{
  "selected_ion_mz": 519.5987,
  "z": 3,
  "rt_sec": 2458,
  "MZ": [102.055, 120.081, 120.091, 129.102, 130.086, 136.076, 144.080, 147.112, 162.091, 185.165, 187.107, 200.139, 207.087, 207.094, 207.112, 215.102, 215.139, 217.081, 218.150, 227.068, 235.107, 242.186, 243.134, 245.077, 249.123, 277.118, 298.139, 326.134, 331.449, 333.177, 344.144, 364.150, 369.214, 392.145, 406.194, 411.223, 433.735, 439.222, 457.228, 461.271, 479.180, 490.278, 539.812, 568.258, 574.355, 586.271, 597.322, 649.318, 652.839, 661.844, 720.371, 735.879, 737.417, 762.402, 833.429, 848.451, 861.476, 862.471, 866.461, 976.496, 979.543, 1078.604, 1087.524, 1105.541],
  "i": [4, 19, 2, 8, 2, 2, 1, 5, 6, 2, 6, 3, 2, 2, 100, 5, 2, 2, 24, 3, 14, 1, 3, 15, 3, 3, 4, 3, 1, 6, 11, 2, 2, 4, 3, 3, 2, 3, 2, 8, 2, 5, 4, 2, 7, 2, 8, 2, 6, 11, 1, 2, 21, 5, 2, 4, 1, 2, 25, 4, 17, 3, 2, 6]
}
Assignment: SFEDVLEYLKDAK
Certainty: confident
Modified residues: none
Elemental formula: C71H109N15O24
Theoretical neutral mass: 1555.7770 Da
Intensity explained: 87%
Backbone bonds with an ion: 11 of 12
Neutral mass: 1555.774 Da
Order not fixed by the main ion series: S1-F2
Fragment matches:
102.055: imm. E
120.081: imm. F
129.102: y1-H2O
130.086: y1-NH3
136.076: imm. Y
147.112: y1
187.107: int(DV-CO)
200.139: y2-H2O
207.112: a2
215.102: int(DV)
215.139: int(LE-CO)
217.081: int(ED-CO)
218.150: y2
227.068: int(ED-H2O)
235.107: b2
242.186: int(LK)
243.134: int(LE)
245.077: int(ED)
249.123: int(FE-CO)
277.118: int(FE)
326.134: int(EDV-H2O)
333.177: y3
344.144: int(EDV)
364.150: b3
369.214: y6^2
392.145: int(FED)
406.194: int(LEY)
433.735: y7^2
457.228: int(EDVL)
461.271: y4
479.180: b4
490.278: y8^2
539.812: y9^2
574.355: y5
597.322: y10^2
652.839: y11-H2O^2
661.844: y11^2
737.417: y6
848.451: y7-H2O
866.461: y7
979.543: y8
1078.604: y9

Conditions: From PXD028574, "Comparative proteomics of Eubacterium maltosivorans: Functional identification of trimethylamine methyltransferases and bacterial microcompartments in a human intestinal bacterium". The biological material was derived from Eubacterium maltosivorans. Cell pellets were sonicated, reduced (DTT), denatured (urea), alkylated (acrylamide), cleaned up by PAC on speedbeads, trypsin-digested overnight; peptides analysed by nanoLC-MS/MS on an Orbitrap Exploris 480. The sample: material: cells; medium: basal medium with 2.5 g/L peptone and 2.5 g/L yeast extract; time: late exponential phase. Digested with trypsin. Which instrument and fragmentation? Orbitrap Exploris 480 and HCD.